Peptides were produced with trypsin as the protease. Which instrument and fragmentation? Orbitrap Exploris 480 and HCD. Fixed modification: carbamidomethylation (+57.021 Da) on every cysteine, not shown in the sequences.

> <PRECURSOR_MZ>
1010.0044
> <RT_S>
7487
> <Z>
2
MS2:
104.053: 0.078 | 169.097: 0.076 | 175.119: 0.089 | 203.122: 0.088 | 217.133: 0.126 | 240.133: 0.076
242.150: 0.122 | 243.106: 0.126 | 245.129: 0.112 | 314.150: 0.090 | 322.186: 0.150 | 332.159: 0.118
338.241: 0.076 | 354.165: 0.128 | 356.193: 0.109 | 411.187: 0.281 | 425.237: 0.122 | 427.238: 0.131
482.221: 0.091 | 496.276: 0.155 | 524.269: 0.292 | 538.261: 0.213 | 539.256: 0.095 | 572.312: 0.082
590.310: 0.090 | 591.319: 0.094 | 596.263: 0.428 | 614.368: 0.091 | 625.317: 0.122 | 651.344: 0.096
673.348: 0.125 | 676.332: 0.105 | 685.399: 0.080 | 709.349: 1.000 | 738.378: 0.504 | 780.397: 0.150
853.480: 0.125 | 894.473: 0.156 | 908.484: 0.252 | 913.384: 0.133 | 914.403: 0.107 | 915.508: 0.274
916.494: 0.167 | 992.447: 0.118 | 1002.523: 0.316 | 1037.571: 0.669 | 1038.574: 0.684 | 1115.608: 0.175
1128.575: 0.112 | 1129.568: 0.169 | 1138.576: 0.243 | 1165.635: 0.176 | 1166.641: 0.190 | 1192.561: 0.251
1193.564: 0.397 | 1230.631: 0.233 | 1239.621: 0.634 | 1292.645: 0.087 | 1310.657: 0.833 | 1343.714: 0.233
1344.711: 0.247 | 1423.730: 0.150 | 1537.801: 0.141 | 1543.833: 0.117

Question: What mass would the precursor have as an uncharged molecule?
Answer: A neutral mass of 2017.994 Da follows from (m/z − 1.00728) × 2.

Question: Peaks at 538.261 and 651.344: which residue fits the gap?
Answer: The gap comes to 113.083. The residue that fits is leucine or isoleucine (L/I), residue mass 113.084.

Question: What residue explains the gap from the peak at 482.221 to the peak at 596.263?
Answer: The two peaks differ by 114.042; this matches asparagine (N), residue mass 114.043.

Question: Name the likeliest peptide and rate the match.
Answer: [Gln->pyro-Glu]-QEIQNLATETGISISEFR 0.99

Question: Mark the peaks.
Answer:
175.119,y1
322.186,y2
538.261,y4
651.344,y5
738.378,y6
908.484,y8
1138.576,y10
1239.621,y11
1310.657,y12
1423.730,y13
1537.801,y14
354.165,b3
482.221,b4
596.263,b5
709.349,b6
780.397,b7
1292.645,y12-H2O
356.193,IQN internal

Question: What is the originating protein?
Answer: RNA polymerase sigma factor RpoD (rpoD, Q1MDT7, Rhizobium johnstonii), residues 414 to 431 (not unique: other genes encoding it, 1).